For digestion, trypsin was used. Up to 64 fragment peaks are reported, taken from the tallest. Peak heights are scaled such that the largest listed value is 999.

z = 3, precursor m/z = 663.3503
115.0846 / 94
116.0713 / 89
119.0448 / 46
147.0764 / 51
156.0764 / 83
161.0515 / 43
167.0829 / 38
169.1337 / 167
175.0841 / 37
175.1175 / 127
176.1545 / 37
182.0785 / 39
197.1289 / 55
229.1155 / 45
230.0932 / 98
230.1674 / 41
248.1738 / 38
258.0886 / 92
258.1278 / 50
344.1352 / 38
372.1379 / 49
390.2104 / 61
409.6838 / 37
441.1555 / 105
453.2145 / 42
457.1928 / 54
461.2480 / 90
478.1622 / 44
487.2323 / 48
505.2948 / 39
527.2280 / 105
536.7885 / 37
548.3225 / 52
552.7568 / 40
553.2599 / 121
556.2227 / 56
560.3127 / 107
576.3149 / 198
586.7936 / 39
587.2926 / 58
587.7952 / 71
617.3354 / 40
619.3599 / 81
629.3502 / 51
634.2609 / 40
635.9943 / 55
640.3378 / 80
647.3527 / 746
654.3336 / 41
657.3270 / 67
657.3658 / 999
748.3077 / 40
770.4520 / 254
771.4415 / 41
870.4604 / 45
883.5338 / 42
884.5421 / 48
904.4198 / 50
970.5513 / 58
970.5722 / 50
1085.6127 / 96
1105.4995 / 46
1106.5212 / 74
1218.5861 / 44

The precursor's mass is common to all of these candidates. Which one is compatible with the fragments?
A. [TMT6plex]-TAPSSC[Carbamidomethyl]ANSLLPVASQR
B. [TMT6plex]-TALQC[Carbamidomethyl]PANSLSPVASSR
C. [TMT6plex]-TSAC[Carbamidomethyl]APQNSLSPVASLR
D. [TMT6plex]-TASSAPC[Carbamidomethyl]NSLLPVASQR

It is D, [TMT6plex]-TASSAPC[Carbamidomethyl]NSLLPVASQR.

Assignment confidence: very high
Peak identities: 657.3658 [y6]; 647.3527 [b5]; 770.4520 [y7]; 576.3149 [b4]; 169.1337 [int PV-CO]; 175.1175 [y1]; 560.3127 [y5]; 230.0932 [int PC[Carbamidomethyl]-CO]; 258.0886 [int PC[Carbamidomethyl]]; 461.2480 [y4]; 619.3599 [a5]; 640.3378 [y6-NH3]; 390.2104 [y3]; 197.1289 [int PV]; 548.3225 [a4]; 629.3502 [b5-H2O]; 970.5722 [y9]; 1105.4995 [b9]; 1218.5861 [b10]; 883.5338 [y8]; 230.1674 [tag ion]